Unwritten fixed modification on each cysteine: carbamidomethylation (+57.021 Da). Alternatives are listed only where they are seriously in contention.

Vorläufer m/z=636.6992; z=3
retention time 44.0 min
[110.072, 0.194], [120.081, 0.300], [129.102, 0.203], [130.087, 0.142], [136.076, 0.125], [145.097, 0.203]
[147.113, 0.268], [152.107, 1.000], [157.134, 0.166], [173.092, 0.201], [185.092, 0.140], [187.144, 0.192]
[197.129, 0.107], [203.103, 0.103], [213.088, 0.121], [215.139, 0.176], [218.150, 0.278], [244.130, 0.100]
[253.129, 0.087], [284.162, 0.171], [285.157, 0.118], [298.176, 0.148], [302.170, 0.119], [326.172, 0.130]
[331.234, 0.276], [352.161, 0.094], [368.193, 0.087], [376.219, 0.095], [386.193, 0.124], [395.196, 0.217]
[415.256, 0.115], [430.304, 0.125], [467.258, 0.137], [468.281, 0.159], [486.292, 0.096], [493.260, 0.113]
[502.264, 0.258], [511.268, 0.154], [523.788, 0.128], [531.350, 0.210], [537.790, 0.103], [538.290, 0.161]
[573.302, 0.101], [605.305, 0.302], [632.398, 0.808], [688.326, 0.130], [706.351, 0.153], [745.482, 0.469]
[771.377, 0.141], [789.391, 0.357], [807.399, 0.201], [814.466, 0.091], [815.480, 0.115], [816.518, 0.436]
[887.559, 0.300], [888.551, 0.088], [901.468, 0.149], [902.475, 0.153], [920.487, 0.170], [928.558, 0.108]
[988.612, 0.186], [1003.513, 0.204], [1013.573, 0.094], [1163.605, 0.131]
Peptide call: VDHGK(+68.03)TTLTAAITTVLAK
Posterior probability: 90%
Lower-ranked matches: none close
Formula: C85H146N22O27 | Monoisotopic mass: 1907.0728 Da | Bond coverage: 14 of 17 | From protein: Elongation factor Tu (tufA, P0A6N3) | Measured neutral mass: 1907.076 Da | Order not fixed by the main ion series: V1-H3, G4-K5
Assignments: 110.072 is H immonium; 129.102 is y1-H2O; 130.087 is y1-NH3; 145.097 is internal-TA-CO; 147.113 is y1; 173.092 is internal-TA; 185.092 is internal-TT-H2O; 187.144 is internal-TL-CO; 197.129 is internal-TL-H2O; 203.103 is internal-TT; 215.139 is internal-TL; 218.150 is y2; 244.130 is internal-TAA; 284.162 is internal-TTV-H2O; 298.176 is internal-K(+68.03)T; 302.170 is internal-TTV; 331.234 is y3; 352.161 is b3; 395.196 is b7-H2O 2+; 415.256 is internal-ITTV; 430.304 is y4; 486.292 is y10-NH3 2+; 502.264 is b9-H2O 2+; 511.268 is b9 2+; 531.350 is y5; 573.302 is b11-H2O 2+; 605.305 is b5; 632.398 is y6; 706.351 is b6; 745.482 is y7; 789.391 is b7-H2O; 807.399 is b7; 816.518 is y8; 887.559 is y9; 902.475 is b8-H2O; 920.487 is b8; 988.612 is y10; 1003.513 is b9-H2O; 1163.605 is b11

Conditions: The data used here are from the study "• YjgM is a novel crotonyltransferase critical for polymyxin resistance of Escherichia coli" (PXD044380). Taxon: Escherichia coli. Sample conditions: material: whole-cell protein; genotype: wild type; extract: crotonyl-lysine peptide enrichment. Digestion of the proteins employed trypsin. Spectra were recorded on Q Exactive using HCD fragmentation.